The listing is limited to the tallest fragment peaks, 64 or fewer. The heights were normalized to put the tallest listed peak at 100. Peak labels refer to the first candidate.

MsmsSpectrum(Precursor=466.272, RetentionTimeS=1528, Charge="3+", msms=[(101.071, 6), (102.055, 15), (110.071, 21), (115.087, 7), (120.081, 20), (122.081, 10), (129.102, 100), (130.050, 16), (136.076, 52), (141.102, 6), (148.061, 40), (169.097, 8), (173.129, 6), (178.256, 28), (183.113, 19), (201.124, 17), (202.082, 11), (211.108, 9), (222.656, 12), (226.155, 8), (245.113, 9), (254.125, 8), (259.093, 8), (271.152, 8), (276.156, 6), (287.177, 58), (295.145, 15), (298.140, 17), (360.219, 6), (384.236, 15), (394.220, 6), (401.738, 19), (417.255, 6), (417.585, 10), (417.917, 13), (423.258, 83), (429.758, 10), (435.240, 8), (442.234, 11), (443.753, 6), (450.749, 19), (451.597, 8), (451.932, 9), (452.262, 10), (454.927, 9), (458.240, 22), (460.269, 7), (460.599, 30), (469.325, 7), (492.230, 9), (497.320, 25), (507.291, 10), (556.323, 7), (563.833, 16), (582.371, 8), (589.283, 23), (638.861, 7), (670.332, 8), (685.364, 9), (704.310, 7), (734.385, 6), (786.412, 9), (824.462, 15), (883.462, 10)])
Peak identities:
102.055	immonium E
130.050	y1-H2O
148.061	y1
254.125	b2-NH3
271.152	b2
287.177	y4++
384.236	b3
442.234	y7-NH3++
450.749	y7++
460.599	p-NH3+++
469.325	a4
497.320	b4
507.291	y8++
556.323	y4-NH3
563.833	y9++
685.364	y5-NH3
786.412	y6-NH3
824.462	b7
883.462	y7-NH3
Top hit: NRLIPTELRRE
Certainty: secure
Mods: none; Formula: C59H105N21O18; Bond coverage: 5 of 10; Protein: U3 small nucleolar ribonucleoprotein protein IMP4 (IMP4, Q96G21); Protein positions: 39-49; Species: Homo sapiens; Precursor neutral mass: 1395.794 Da; Order taken from the database: N1-R2, P5-E7, L8-R10

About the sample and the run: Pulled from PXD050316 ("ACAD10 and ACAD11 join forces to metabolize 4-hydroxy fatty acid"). The sample was obtained from Homo sapiens. The sample: material: cell lysate affinity pull-down; extract: anti-HA pull-down. The peptides come from proteins digested with Glu-C. Spectra were acquired by HCD fragmentation; the instrument was Orbitrap Fusion Lumos.